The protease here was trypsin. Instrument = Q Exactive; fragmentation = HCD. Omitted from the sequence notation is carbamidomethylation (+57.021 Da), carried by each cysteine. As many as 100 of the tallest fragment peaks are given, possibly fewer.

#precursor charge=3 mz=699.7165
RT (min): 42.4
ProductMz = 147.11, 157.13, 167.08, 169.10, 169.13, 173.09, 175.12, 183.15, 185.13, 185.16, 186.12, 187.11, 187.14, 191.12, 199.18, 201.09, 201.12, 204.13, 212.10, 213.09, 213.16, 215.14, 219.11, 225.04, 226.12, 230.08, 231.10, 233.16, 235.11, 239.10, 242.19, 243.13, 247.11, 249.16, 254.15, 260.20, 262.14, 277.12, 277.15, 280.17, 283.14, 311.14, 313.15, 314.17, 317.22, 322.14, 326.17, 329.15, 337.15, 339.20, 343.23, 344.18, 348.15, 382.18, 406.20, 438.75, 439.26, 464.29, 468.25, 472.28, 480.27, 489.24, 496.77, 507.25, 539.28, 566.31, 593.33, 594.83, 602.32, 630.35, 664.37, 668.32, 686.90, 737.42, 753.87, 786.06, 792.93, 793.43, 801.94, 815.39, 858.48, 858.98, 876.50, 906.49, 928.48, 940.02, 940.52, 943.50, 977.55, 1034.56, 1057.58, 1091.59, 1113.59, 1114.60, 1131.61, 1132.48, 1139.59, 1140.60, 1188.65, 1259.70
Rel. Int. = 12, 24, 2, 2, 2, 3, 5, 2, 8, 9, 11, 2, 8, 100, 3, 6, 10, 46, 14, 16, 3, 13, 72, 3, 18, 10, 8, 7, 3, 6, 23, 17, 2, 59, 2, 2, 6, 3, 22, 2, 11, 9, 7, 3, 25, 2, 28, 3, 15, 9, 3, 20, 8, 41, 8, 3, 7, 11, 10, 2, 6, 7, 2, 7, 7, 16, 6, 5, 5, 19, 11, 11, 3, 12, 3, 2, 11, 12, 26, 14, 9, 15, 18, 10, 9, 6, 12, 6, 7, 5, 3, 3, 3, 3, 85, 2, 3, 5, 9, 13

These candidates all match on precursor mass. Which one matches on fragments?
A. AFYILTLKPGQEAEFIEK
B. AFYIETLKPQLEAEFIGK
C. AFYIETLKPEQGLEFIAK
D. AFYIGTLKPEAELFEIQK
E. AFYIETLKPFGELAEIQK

B; AFYIETLKPQLEAEFIGK.

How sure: confident, 99%
Ion assignments: 191.12 (a2); 1131.61 (y10); 219.11 (b2); 249.16 (int(YI-CO)); 204.13 (y2); 382.18 (b3); 326.17 (int(IET-H2O)); 801.94 (y14²⁺); 317.22 (y3); 242.19 (int(LK)); 277.15 (int(YI)); 344.18 (int(IET)); 630.35 (y11²⁺); 226.12 (int(PQ)); 243.13 (int(IE)); 213.09 (int(ET-H2O)); 566.31 (y10²⁺); 858.98 (y15²⁺ 13C); 1259.70 (y11); 215.14 (int(TL)); 737.42 (y13²⁺); 147.11 (y1); 940.52 (y16²⁺ 13C); 793.43 (y14-NH3²⁺); 664.37 (y6); 464.29 (y4); 792.93 (y14-H2O²⁺); 283.14 (int(FY-CO)); 186.12 (y2-H2O); 668.32 (int(PQLEAE)); 468.25 (int(PQLE)); 906.49 (y8); 339.20 (int(PQL)); 311.14 (int(FY)); 858.48 (y15²⁺); 187.14 (int(TL-CO)); 231.10 (int(ET)); 406.20 (int(YIE)); 348.15 (int(AEF)); 507.25 (int(YIET)); 539.28 (int(PQLEA)); 940.02 (y16²⁺); 201.09 (int(EA)); 593.33 (y5); 1034.56 (y9); 173.09 (int(EA-CO)); 314.17 (int(LEA)); 343.23 (int(TLK)); 686.90 (y12²⁺); 277.12 (int(EF)); 1114.60 (y10-H2O 13C); 1113.59 (y10-H2O); 472.28 (int(ETLK)); 187.11 (y2-NH3)